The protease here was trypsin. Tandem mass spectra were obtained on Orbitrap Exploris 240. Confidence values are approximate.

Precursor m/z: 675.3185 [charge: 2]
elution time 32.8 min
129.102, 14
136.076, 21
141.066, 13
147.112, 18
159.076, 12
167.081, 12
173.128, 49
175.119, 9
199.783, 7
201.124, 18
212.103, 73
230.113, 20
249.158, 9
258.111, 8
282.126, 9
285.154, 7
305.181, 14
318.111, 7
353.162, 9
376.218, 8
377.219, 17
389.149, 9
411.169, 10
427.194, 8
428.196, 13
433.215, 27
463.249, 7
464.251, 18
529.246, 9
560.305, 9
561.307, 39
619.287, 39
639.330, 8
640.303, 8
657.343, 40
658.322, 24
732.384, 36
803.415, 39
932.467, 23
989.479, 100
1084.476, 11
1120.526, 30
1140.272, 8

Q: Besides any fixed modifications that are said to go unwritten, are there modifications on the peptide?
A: No.

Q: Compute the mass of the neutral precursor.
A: 1348.622 Da, which is the difference m/z − 1.00728 multiplied by 2.

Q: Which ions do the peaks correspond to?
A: y1 +R at 175.119, y4 +SGN at 433.215, y5 +W at 619.287, y6 +L at 732.384, y7 +A at 803.415, y8 +E at 932.467, y9 +G at 989.479, y10 +M at 1120.526, b2 +AS at 159.076, b3 +A at 230.113, b2-H2O at 141.066, b3-H2O at 212.103, int(MGE) at 318.111, int(AMGE) at 389.149

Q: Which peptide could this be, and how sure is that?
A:
- ASAMGEALWSGNR	confident, 99%

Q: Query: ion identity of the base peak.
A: Peak at m/z 989.479, assigned y9: the last 9 residues (GEALWSGNR), charge 1+.

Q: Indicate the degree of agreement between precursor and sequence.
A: The theoretical value, m/z 675.3170, yields a relative error of +2.3 ppm.